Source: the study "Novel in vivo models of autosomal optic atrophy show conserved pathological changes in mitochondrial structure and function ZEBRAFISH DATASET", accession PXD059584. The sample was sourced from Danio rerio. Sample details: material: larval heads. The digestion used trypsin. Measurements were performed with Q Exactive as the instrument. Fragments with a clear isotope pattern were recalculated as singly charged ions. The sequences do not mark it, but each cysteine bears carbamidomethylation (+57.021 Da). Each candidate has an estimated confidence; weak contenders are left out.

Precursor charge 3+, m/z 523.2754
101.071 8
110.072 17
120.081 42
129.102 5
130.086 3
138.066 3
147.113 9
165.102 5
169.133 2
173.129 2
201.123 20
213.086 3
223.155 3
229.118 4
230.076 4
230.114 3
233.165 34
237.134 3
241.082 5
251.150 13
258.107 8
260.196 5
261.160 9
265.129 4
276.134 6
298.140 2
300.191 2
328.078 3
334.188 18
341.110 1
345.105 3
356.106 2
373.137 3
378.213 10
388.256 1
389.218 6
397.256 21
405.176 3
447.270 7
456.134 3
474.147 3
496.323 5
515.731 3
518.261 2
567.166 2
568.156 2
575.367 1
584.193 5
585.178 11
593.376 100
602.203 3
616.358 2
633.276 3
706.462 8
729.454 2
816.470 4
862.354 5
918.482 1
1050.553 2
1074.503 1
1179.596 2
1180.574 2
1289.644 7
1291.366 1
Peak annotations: 147.113 is y_1 +K | 260.196 is y_2 +L | 397.256 is y_3 +H | 496.323 is y_4 +V | 593.376 is y_5 +P | 706.462 is y_6 +L | 1050.553 is y_9 +DND | 1179.596 is y_10 +E | 261.160 is b_2 +LF | 389.218 is b_3 +Q | 518.261 is b_4 +E | 862.354 is b_7 +DND | 129.102 is y_1-H2O | 130.086 is y_1-NH3 | 1289.644 is y_11-H2O | 233.165 is a_2 | 201.123 is int DL-CO | 223.155 is int HL-CO | 229.118 is int DL | 230.076 is int DN | 230.114 is int QE-CO | 237.134 is int VH | 251.150 is int HL | 258.107 is int QE | 276.134 is int FQ | 334.188 is int PVH | 345.105 is int DND | 373.137 is int QED | 405.176 is int FQE | 447.270 is int LPVH | 474.147 is int EDND | 101.071 is immonium Q | 110.072 is immonium H | 120.081 is immonium F
What it could be:
* LFQEDNDLPVHLK (confident, 99%)
Chemical formula: C71H110N18O22; Monoisotopic mass: 1566.8042 Da; Precursor error: +0.1 ppm; Explained intensity: 81%; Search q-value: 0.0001; Protein: Cytochrome c oxidase subunit 7A2, mitochondrial (cox7a2a, Q504B4); Protein positions: 34-46; Protein's organism: Danio rerio; Neutral mass: 1566.804 Da; Residues whose order the peaks leave open: L1-F2, D5-D7